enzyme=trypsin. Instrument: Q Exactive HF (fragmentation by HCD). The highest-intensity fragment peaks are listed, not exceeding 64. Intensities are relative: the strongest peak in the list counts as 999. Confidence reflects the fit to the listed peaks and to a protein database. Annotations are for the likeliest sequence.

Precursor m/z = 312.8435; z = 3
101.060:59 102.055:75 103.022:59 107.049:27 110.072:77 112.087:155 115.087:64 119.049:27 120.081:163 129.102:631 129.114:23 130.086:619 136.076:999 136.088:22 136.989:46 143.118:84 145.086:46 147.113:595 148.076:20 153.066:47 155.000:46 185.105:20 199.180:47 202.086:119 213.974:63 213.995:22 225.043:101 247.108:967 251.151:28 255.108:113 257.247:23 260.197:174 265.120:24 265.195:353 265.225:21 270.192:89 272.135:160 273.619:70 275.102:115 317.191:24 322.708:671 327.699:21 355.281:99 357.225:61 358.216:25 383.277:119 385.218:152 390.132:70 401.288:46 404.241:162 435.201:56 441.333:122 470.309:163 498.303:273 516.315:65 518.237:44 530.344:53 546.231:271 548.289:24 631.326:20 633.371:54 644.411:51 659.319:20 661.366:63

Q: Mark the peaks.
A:
102.06,a1
112.09,immonium R-NH3
129.10,y1-H2O
129.11,immonium R
130.09,y1-NH3
136.08,immonium Y
147.11,y1
260.20,y2
265.12,a2
265.20,y4²⁺
270.19,internal RL
272.14,internal DR
273.62,b4-H2O²⁺
275.10,b2-H2O
322.71,y5²⁺
383.28,internal RLL
385.22,internal DRL
390.13,b3-H2O
404.24,y6²⁺
435.20,internal YDR
498.30,internal DRLL
546.23,b4-H2O
644.41,y5
659.32,b5-H2O

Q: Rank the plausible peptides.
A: EYDRLLK, probability 0.99

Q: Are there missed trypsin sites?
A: It contains 1, located after R4.

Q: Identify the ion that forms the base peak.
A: At m/z 136.076 the ion is immonium Y, which denotes the immonium ion of tyrosine.

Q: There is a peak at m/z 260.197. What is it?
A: At m/z 260.197 the ion is y2, which denotes the last 2 residues (LK), charge 1+.